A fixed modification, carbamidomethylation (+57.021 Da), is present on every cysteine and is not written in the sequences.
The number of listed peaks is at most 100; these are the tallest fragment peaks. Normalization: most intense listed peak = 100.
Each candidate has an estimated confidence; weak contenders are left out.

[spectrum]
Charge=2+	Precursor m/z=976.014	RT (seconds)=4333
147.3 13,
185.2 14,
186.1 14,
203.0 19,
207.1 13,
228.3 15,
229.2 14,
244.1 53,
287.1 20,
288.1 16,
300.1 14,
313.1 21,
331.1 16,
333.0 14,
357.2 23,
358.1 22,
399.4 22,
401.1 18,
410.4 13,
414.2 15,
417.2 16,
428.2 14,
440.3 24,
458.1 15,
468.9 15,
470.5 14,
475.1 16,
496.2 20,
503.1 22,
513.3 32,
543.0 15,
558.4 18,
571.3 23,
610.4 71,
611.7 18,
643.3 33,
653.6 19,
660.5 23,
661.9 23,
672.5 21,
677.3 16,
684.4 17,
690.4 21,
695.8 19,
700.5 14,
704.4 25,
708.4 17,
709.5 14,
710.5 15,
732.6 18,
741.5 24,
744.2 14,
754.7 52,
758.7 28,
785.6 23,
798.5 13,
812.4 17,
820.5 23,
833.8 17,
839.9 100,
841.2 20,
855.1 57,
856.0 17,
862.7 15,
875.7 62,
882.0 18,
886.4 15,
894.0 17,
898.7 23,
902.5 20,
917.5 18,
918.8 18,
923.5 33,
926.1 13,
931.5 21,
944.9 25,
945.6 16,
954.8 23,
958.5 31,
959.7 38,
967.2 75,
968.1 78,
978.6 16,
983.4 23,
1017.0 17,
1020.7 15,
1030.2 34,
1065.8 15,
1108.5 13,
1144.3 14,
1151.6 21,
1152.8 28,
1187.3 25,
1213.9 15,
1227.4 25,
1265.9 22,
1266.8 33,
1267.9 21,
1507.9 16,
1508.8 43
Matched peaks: 147.3 is y1 +K | 244.1 is y2 +P | 357.2 is y3 +L | 513.3 is y4 +R | 660.5 is y5 +F | 917.5 is y7 +WA | 1151.6 is y9 +SF | 1507.9 is y13 | 754.7 is y13 2+ | 839.9 is y15 2+ +GI | 203.0 is b2 +TT | 331.1 is b4 +AG | 558.4 is b6 +IN | 643.3 is y5-NH3 | 185.2 is b2-H2O | 313.1 is b4-H2O | 967.2 is p-H2O 2+
Suggested sequence: TTAGINQGGSFWAFRLPK (confidence 99%)
Matched intensity: 23%; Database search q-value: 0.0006; Observed mass: 1950.013 Da; Stretches of unproven order: Q7-G9, S10-F11, W12-A13

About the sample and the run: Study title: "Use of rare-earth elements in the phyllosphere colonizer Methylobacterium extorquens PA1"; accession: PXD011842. Species sampled: Methylorubrum extorquens PA1. Recorded for this sample: strain: PA1; material: bacterial cells; setting: in planta (Arabidopsis thaliana phyllosphere). Cleaved with trypsin. Measured on Orbitrap Fusion (HCD). MS2 resolution: low (0.5 m/z tolerance).